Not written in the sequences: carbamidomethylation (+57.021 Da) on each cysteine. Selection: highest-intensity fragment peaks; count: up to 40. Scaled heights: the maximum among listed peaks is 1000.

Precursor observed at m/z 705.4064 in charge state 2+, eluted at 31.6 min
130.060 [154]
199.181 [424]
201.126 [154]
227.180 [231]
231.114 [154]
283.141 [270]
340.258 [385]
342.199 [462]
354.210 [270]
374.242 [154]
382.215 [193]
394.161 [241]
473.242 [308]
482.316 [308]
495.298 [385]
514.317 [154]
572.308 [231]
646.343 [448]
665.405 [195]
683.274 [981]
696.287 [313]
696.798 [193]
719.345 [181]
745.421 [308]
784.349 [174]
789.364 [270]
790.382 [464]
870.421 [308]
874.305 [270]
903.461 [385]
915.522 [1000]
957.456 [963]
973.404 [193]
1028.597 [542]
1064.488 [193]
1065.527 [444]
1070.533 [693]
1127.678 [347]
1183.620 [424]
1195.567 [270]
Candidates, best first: {"LIIISNNCPPLR": "90%"}
Modified residues: only the fixed ones
Chemical formula: C62H108N18O17S
Mass error: +8.6 ppm
Measured neutral mass: 1408.798 Da
Order taken from the database: N6-R12
Peak labels:
130.060 [154] [n/a]
199.181 [424] [a2]
201.126 [154] [n/a]
227.180 [231] [n/a]
231.114 [154] [n/a]
283.141 [270] [n/a]
340.258 [385] [b3]
342.199 [462] [n/a]
354.210 [270] [n/a]
374.242 [154] [n/a]
382.215 [193] [n/a]
394.161 [241] [n/a]
473.242 [308] [n/a]
482.316 [308] [n/a]
495.298 [385] [n/a]
514.317 [154] [n/a]
572.308 [231] [n/a]
646.343 [448] [n/a]
665.405 [195] [n/a]
683.274 [981] [n/a]
696.287 [313] [n/a]
696.798 [193] [n/a]
719.345 [181] [n/a]
745.421 [308] [n/a]
784.349 [174] [n/a]
789.364 [270] [n/a]
790.382 [464] [n/a]
870.421 [308] [y7]
874.305 [270] [n/a]
903.461 [385] [n/a]
915.522 [1000] [n/a]
957.456 [963] [y8]
973.404 [193] [n/a]
1028.597 [542] [n/a]
1064.488 [193] [n/a]
1065.527 [444] [n/a]
1070.533 [693] [y9]
1127.678 [347] [n/a]
1183.620 [424] [y10]
1195.567 [270] [n/a]
Probable co-eluting peptide: PGQVLGLVGTNGIGK/2 at m/z 705.41, with b3 283.14, y8 745.42, y10 915.52, y12 1127.68

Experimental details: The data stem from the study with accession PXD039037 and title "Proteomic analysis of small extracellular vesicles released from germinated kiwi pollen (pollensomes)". Species of origin: Actinidia chinensis. EVs pelleted by ultracentrifugation (100000 g) from germination medium, lysed in RIPA, S-trap trypsin digestion, RP-HPLC (C18 microflow) on TripleTOF 6600+, data-dependent acquisition (Top 30). The sample: material: extracellular vesicles from pollen; treatment: germinated pollen; medium: germination medium (10% sucrose, boric acid, calcium nitrate). The digesting enzyme was trypsin. These spectra were measured on TripleTOF 6600.